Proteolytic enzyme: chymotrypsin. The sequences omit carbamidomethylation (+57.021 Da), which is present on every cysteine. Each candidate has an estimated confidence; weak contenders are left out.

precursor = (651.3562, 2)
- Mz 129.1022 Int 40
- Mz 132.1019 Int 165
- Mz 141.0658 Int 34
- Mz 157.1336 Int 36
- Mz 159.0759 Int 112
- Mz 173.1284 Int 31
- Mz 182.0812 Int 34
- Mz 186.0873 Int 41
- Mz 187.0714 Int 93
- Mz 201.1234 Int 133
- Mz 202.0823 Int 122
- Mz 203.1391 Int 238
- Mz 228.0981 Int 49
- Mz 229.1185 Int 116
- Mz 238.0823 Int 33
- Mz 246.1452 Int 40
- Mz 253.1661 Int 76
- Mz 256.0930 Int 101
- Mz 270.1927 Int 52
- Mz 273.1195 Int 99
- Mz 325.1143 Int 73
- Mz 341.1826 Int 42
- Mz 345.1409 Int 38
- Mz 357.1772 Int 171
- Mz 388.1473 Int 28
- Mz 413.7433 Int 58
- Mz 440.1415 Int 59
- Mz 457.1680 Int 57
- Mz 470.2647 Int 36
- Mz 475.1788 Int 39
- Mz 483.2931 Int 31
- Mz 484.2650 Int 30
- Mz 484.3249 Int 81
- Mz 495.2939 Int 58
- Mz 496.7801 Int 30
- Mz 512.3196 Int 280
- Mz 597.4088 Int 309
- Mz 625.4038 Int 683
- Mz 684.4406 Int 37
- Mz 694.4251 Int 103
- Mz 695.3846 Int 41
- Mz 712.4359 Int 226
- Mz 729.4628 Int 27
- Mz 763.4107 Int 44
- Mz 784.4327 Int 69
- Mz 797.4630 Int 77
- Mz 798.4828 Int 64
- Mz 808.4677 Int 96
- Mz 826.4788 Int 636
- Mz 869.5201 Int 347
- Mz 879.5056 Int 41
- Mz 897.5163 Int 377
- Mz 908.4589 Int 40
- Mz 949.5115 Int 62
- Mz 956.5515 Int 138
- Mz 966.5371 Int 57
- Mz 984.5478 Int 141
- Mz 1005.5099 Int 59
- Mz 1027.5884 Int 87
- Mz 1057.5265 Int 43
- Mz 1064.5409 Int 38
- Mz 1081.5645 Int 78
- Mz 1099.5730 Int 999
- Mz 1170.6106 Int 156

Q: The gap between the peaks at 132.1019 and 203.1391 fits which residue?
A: The gap comes to 71.0372. The residue that fits is alanine (A), residue mass 71.0371.

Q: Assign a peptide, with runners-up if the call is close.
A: LRELISNASDAL
Estimated confidence: near certain

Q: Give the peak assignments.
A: 1099.5730 [b10], 625.4038 [b5], 826.4788 [b7], 897.5163 [b8], 869.5201 [a8], 597.4088 [a5], 512.3196 [b4], 203.1391 [y2], 712.4359 [b6], 132.1019 [y1], 1170.6106 [b11], 984.5478 [b9], 956.5515 [a9], 201.1234 [internal-IS], 202.0823 [internal-SN], 159.0759 [internal-AS], 694.4251 [b6-18], 273.1195 [internal-SNA], 808.4677 [b7-18], 187.0714 [internal-DA], 484.3249 [a4], 1081.5645 [b10-18], 253.1661 [b2-17], 798.4828 [a7], 413.7433 [b7(2+)], 495.2939 [b4-17], 966.5371 [b9-18], 270.1927 [b2], 186.0873 [internal-NA], 879.5056 [b8-18], 345.1409 [internal-ASDA], 684.4406 [a6], 141.0658 [internal-AS-18], 173.1284 [internal-IS-28], 484.2650 [b9-17(2+)], 388.1473 [internal-NASD]

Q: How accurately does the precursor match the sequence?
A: A theoretical m/z of 651.3566 puts the error at -0.6 ppm.

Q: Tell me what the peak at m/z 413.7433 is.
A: That's b7(2+) at m/z 413.7433, in other words the first 7 residues (LRELISN), charge 2+.

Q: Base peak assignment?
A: The ion at m/z 1099.5730 is b10, corresponding to the first 10 residues (LRELISNASD), charge 1+.